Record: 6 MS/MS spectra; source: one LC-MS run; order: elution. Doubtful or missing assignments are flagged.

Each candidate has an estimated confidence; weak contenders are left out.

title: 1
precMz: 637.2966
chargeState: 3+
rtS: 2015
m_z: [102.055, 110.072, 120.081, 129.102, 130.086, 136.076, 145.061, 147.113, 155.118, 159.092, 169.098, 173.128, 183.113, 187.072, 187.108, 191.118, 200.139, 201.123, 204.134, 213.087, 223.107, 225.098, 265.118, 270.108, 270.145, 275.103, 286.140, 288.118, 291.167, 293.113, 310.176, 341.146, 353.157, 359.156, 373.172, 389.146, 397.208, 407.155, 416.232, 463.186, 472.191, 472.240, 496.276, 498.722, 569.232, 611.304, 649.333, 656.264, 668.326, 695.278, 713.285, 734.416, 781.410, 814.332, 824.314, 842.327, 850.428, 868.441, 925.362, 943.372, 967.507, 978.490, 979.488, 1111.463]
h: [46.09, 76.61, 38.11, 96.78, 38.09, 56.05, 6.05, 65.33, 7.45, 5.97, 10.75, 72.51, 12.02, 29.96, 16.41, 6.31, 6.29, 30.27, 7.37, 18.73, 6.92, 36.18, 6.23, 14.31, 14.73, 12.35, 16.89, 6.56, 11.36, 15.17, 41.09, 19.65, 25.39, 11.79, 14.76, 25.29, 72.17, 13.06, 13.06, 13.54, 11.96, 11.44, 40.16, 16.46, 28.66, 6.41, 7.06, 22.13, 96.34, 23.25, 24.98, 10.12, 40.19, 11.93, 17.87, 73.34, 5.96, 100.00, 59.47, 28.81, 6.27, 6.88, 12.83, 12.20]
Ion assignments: 147.113 y1; 310.176 y2; 397.208 y3; 496.276 y4; 611.304 y5; 668.326 y6; 781.410 y7; 868.441 y8; 967.507 y9; 225.098 b2; 353.157 b4; 569.232 b6; 656.264 b7; 713.285 b8; 842.327 b9; 943.372 b10; 472.191 b10^2; 129.102 y1-H2O; 130.086 y1-NH3; 850.428 y8-H2O; 695.278 b8-H2O; 824.314 b9-H2O; 925.362 b10-H2O; 463.186 b10-H2O^2; 1111.463 b12-H2O; 814.332 a9; 145.061 internal SG; 169.098 internal VS-H2O; 173.128 internal TV-CO; 183.113 internal TV-H2O; 187.072 internal GE; 187.108 internal VS; 201.123 internal TV; 270.108 internal ATD-H2O; 286.140 internal IGD; 288.118 internal ATD; 359.156 internal GDVS; 373.172 internal SIGD; 102.055 Imm-E; 110.072 Imm-H; 136.076 Imm-Y
ID: HSGATDSGETVSIGDVSYK (99%)

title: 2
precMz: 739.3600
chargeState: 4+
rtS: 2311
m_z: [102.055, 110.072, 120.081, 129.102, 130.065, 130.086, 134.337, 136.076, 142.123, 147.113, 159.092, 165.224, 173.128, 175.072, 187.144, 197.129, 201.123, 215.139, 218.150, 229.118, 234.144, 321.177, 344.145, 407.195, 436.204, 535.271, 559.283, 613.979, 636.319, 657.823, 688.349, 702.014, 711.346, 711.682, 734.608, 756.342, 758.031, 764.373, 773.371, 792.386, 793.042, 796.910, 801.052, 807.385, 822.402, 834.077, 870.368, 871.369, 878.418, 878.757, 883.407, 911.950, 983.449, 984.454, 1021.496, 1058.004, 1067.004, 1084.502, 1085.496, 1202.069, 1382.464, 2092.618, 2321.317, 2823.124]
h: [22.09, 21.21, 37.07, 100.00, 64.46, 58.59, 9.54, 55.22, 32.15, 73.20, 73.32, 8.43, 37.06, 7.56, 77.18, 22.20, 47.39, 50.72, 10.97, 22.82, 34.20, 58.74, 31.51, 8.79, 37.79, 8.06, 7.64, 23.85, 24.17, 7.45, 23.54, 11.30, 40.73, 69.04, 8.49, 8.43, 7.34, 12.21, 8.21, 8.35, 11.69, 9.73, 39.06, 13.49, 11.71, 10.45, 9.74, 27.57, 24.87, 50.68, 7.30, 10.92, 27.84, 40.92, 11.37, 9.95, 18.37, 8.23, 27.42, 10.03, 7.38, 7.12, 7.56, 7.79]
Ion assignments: 147.113 y1; 234.144 y2; 321.177 y3; 436.204 y4; 535.271 y5; 636.319 y6; 822.402 y7; 613.979 b15^3; 711.346 b17^3; 773.371 b18^3; 878.418 b21^3; 129.102 y1-H2O; 130.086 y1-NH3; 796.910 b13-NH3^2; 911.950 b15-NH3^2; 1058.004 b17-NH3^2; 734.608 p-H2O^4; 102.055 Imm-E; 110.072 Imm-H; 136.076 Imm-Y; 159.092 Imm-W; 711.682 b17^3 M+1; 878.757 b21^3 M+1
ID: LRQRPYGSHRETQTEYEWTVDSSK with an M+1 precursor (65%) / LRQRPYGSHRETQ[Deamidated]TEYEWTVDSSK (15%) / LRQ[Deamidated]RPYGSHRETQTEYEWTVDSSK (10%)
Either deamidation, or the instrument picked a heavier isotope.

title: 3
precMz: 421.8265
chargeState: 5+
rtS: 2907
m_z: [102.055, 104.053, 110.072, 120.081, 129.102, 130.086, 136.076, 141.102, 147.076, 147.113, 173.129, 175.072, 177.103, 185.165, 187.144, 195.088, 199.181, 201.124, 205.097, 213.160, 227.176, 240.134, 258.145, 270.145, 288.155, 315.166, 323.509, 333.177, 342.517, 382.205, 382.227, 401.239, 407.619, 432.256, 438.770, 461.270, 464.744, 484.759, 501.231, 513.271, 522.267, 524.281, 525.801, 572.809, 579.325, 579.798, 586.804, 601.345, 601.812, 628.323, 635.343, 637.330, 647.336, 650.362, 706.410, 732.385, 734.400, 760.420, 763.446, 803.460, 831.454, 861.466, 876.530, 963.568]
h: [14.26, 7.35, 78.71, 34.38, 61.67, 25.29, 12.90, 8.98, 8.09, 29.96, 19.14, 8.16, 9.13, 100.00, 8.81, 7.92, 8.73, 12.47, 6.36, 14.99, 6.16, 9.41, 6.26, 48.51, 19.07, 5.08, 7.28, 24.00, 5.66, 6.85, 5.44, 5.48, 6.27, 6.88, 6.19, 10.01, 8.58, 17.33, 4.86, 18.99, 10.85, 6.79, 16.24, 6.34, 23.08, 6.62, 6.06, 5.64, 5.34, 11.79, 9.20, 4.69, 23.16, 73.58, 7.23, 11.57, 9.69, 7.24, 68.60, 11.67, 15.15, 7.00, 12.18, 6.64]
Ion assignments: 147.113 y1; 333.177 y3; 461.270 y4; 647.336 y6; 760.420 y7; 861.466 y8; 601.812 y11^2; 129.102 y1-H2O; 130.086 y1-NH3; 258.145 y2-H2O; 315.166 y3-H2O; 524.281 y10-H2O^2; 141.102 a2; 601.345 internal PFRTV; 732.385 internal PFRTVM; 102.055 Imm-E; 104.053 Imm-M; 110.072 Imm-H; 120.081 Imm-F
ID: APFRTVMVHGFTLGEKGEK with an M+1 precursor (90%)

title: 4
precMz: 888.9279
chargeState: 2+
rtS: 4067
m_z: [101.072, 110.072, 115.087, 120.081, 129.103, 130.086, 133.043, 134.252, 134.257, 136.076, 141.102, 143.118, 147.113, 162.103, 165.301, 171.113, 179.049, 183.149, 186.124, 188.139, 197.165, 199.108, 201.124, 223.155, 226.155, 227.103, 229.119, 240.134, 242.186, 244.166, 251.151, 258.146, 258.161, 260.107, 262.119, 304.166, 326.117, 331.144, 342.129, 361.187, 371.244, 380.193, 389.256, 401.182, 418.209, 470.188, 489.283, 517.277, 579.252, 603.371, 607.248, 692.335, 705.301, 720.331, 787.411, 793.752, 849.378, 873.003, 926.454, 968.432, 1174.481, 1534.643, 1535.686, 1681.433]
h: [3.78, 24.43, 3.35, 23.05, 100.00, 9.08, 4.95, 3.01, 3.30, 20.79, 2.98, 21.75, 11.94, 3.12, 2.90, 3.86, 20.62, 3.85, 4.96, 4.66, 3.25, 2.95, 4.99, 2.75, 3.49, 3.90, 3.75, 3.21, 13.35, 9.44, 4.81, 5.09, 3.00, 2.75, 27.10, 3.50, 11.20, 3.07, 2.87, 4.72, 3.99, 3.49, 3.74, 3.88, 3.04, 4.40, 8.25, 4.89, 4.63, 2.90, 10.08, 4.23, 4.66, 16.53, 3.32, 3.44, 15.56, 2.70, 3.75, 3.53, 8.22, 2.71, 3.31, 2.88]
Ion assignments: 179.049 y1; 326.117 y2; 705.301 y5; 1174.481 y9; 242.186 b2; 389.256 b3; 371.244 b3-H2O; 926.454 b8-NH3; 342.129 internal PED; 361.187 internal FNV; 380.193 internal HLE; 470.188 internal PEDQ; 489.283 internal KFNV; 607.248 internal PEDQH; 720.331 internal PEDQHL; 101.072 Imm-Q; 110.072 Imm-H; 120.081 Imm-F; 133.043 Imm-C(cam)
ID: LKFNVPEDQHLEFC[Carbamidomethyl] with an M+1 precursor (75%)

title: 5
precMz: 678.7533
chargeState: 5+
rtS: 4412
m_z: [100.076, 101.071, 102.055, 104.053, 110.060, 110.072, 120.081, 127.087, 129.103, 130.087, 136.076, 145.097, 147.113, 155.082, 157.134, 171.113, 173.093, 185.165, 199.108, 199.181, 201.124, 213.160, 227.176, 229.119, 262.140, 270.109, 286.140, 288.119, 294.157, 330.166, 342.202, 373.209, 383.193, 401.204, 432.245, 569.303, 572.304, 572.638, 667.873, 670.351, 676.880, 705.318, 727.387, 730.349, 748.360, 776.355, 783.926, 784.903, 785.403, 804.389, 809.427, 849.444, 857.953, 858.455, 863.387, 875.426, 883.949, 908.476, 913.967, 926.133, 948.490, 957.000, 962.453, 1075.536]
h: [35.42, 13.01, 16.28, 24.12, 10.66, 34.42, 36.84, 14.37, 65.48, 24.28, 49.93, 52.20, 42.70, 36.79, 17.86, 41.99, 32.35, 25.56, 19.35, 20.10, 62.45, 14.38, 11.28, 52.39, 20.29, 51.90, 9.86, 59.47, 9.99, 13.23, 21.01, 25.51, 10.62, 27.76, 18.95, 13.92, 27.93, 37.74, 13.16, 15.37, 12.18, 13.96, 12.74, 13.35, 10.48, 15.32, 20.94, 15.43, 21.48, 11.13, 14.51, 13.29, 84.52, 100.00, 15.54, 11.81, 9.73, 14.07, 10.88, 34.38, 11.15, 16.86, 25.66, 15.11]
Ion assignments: 147.113 y1; 262.140 y2; 432.245 y4; 569.303 y5; 670.351 y6; 809.427 y14^2; 857.953 y15^2; 572.304 y15^3; 908.476 y16^2; 957.000 y17^2; 173.093 b2; 288.119 b3; 401.204 b4; 129.103 y1-H2O; 130.087 y1-NH3; 849.444 y15-NH3^2; 948.490 y17-NH3^2; 155.082 b2-H2O; 270.109 b3-H2O; 383.193 b4-H2O; 145.097 a2; 373.209 a4; 286.140 internal SPT; 330.166 internal TDL; 342.202 internal DLL; 101.071 Imm-Q; 102.055 Imm-E; 104.053 Imm-M; 110.072 Imm-H; 572.638 y15^3 M+1; 858.455 y15^2 M+1
ID: ATDLLVSMRC[Carbamidomethyl]LGASPTPGEVQRHLQTHGIDK with an M+2 precursor (90%)

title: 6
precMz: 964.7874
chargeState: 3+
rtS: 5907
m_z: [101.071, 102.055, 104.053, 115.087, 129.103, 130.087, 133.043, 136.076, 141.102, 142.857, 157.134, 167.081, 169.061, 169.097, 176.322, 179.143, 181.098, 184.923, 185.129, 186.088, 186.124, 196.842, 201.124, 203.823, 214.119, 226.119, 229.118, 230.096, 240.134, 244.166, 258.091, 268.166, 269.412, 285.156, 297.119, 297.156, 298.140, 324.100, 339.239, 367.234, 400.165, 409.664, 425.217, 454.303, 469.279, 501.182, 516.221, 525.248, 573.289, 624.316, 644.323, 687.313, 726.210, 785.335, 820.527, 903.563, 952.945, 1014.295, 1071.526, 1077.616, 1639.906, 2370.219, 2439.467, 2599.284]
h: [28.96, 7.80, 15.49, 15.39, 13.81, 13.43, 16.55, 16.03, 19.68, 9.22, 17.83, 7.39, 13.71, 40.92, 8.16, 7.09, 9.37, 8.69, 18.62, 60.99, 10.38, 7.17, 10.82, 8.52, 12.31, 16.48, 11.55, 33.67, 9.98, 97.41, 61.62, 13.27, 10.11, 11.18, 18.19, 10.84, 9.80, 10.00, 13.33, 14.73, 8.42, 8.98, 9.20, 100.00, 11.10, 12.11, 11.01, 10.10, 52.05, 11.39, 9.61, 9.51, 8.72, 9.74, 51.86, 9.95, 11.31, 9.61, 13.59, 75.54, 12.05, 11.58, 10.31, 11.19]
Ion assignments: 244.166 y2; 454.303 y4; 820.527 y8; 1077.616 y10; 324.100 b2; 129.103 y1-H2O; 130.087 y1-NH3; 339.239 y3-H2O; 268.166 internal PGL; 285.156 internal GQV; 367.234 internal PGLV; 525.248 internal PC[Carbamidomethyl]PGL; 624.316 internal PC[Carbamidomethyl]PGLV; 101.071 Imm-Q; 102.055 Imm-E; 104.053 Imm-M; 133.043 Imm-C(cam); 136.076 Imm-Y
ID: YC[Carbamidomethyl]LREC[Carbamidomethyl]MC[Carbamidomethyl]EVEGQVPC[Carbamidomethyl]PGLVPLPK with an M+1 precursor (60%)

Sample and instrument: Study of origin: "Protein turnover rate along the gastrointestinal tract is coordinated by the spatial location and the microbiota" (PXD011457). The sample was sourced from Mus musculus. Sample details: fraction: SAX fraction pH 3. Digestion of the proteins employed trypsin. Ion dissociation was performed by HCD.